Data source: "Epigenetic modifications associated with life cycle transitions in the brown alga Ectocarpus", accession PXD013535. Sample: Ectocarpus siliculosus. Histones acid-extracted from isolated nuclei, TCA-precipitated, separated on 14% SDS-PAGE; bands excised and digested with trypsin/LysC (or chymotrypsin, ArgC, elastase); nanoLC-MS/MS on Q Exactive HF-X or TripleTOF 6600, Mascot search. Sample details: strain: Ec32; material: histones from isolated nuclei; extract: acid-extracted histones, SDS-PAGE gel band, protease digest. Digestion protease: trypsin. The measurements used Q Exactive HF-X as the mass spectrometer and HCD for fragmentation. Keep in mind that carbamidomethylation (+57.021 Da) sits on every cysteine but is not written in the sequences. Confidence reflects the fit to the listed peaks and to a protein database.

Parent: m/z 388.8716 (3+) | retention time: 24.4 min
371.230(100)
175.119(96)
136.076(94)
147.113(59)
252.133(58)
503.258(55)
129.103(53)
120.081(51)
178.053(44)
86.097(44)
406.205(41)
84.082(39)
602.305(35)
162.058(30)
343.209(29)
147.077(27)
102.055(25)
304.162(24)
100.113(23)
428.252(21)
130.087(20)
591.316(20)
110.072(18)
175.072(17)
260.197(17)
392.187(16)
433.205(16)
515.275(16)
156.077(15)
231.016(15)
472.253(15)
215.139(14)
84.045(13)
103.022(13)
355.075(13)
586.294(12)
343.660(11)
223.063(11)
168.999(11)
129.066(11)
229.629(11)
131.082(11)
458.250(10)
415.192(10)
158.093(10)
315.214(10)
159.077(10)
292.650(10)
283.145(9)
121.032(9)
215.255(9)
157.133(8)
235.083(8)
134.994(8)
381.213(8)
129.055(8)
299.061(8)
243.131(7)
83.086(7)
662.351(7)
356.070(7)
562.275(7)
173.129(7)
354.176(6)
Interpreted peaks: y1 at 175.12; y4 at 406.21; y5 at 503.26; y5^2 at 252.13; b4 at 428.25; b5 at 591.32; b6 at 662.35; y1-NH3 at 158.09; y5-H2O^2 at 243.13; immonium E-H2O at 84.05; immonium K-NH3 at 84.08; immonium L/I at 86.10; immonium E at 102.06; immonium Y at 136.08
Sequence: KGELYAPGSSR [0.99]
Modified residues: none | Formula: C50H81N15O17 | Calculated monoisotopic mass: 1163.5935 Da | Error: -0.4 ppm | Bonds covered: 5 of 10 | From protein: 2Fe-2S ferredoxin-type domain-containing protein (Esi_0217_0021, D7FRQ2) | Location: 133-143 | Protein's organism: Ectocarpus siliculosus | Order taken from the database: K1-L4, G8-S10